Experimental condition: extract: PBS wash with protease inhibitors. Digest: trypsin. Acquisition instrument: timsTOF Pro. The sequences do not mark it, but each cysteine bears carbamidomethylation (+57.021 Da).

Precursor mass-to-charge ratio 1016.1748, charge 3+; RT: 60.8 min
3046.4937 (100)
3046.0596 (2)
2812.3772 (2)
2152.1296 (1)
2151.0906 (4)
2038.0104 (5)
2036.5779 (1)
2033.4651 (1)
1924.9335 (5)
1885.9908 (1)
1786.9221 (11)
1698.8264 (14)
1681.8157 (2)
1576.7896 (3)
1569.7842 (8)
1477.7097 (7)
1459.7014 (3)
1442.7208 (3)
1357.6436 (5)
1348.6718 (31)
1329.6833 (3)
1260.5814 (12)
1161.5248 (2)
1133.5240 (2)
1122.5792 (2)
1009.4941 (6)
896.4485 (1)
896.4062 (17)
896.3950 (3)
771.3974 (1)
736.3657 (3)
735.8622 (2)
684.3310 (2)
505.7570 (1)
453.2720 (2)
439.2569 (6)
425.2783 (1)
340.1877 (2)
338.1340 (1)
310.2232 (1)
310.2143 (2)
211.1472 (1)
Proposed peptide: YASICQMHGIVPIVEPEILPDGDHDLK [high]
PTMs: only the fixed ones
Formula: C135H212N34O42S2
Monoisotopic mass: 3045.4940 Da
Mass error: +2.8 ppm
Explained intensity: 92%
Neutral mass: 3045.503 Da
Order not shown by the fragments: Y1-A2, S3-I10, P16-E17, P20-D21, G22-K27
Ion assignments:
310.2143,internal IVP
340.1877,internal PEI
439.2569,internal PIVE
453.2720,internal PEIL
684.3310,y6
735.8622,b13++
736.3657,b13++ M+1
896.4062,y8
1009.4941,y9
1122.5792,y10
1133.5240,a10
1161.5248,b10
1260.5814,b11
1348.6718,y12
1357.6436,b12
1459.7014,y13-H2O
1477.7097,y13
1569.7842,b14
1576.7896,y14
1681.8157,b15-NH3
1698.8264,b15
1786.9221,y16
1885.9908,y17
1924.9335,b17
2038.0104,b18
2151.0906,b19
2812.3772,y25
3046.4937,precursor